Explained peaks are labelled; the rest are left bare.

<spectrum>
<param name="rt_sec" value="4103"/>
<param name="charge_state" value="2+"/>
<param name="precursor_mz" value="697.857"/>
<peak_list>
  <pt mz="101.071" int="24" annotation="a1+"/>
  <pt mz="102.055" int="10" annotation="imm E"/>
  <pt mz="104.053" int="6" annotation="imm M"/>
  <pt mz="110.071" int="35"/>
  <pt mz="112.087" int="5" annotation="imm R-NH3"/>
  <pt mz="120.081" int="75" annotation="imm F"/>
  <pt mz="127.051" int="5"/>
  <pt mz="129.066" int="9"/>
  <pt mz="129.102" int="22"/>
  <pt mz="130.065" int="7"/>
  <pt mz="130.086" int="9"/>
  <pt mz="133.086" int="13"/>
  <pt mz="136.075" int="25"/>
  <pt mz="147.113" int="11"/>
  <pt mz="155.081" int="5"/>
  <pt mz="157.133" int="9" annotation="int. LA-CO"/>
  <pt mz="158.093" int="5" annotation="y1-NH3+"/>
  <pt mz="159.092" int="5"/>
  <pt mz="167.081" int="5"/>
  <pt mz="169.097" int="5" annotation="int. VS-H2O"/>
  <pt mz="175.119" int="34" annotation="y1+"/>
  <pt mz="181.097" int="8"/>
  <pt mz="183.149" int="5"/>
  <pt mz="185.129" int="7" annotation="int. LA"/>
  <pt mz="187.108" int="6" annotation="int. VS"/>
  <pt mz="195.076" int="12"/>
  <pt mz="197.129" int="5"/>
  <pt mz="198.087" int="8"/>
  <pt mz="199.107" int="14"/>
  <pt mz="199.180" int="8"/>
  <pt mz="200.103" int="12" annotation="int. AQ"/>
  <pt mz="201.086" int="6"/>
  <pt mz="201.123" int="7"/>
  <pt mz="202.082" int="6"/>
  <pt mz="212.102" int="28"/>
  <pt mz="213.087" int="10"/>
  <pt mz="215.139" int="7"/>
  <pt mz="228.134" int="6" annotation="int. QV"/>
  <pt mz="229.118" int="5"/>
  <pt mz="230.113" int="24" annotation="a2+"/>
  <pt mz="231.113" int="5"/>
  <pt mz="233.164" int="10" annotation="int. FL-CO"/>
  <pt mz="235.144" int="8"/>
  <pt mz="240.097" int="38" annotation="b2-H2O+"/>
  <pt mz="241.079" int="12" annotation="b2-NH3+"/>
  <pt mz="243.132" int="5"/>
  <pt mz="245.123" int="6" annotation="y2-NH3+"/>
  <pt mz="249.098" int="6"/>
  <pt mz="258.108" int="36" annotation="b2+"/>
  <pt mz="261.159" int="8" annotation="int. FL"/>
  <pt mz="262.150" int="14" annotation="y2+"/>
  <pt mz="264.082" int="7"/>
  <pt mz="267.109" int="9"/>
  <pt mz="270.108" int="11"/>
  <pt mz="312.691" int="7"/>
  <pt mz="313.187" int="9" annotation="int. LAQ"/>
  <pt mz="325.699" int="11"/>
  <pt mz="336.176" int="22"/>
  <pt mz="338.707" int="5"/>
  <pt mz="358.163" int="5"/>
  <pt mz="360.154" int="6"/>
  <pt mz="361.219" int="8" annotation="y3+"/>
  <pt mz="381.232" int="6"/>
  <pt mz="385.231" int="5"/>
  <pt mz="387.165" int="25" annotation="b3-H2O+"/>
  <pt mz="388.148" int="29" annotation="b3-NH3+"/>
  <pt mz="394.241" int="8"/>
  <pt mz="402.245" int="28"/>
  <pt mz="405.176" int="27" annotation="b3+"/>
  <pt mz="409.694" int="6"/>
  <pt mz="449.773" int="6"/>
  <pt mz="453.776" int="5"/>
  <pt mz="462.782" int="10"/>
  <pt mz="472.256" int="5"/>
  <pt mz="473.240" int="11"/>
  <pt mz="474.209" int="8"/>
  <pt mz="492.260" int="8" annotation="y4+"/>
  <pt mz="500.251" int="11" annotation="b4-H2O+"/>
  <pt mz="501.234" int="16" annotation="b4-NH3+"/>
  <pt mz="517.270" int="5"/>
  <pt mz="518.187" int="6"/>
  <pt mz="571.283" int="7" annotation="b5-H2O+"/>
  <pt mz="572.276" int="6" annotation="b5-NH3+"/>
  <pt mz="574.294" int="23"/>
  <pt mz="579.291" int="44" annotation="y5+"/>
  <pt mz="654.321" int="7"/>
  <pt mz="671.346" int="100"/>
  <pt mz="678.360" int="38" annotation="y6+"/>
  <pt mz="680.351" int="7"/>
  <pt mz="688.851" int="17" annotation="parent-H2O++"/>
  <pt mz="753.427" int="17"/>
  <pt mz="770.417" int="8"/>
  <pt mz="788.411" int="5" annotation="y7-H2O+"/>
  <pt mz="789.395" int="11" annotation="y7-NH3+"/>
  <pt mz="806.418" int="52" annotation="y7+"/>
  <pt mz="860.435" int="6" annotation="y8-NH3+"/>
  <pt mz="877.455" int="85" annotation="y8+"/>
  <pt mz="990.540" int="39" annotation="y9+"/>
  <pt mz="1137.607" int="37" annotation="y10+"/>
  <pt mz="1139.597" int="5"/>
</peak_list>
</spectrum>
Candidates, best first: {"QEFLAQVSMVSR": 0.99}
Modifications: none | Elemental formula: C60H99N17O19S | Theoretical neutral mass: 1393.7024 Da | Share of listed intensity explained: 56% | Bond coverage: 10 of 11 | Order taken from the database: Q1-E2

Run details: The sample derives from Arabidopsis thaliana. Experimental condition: material: immunoprecipitated protein; extract: immunoprecipitation, tryptic digest. Proteolysis: trypsin. Recorded with HCD fragmentation (instrument: Q Exactive HF).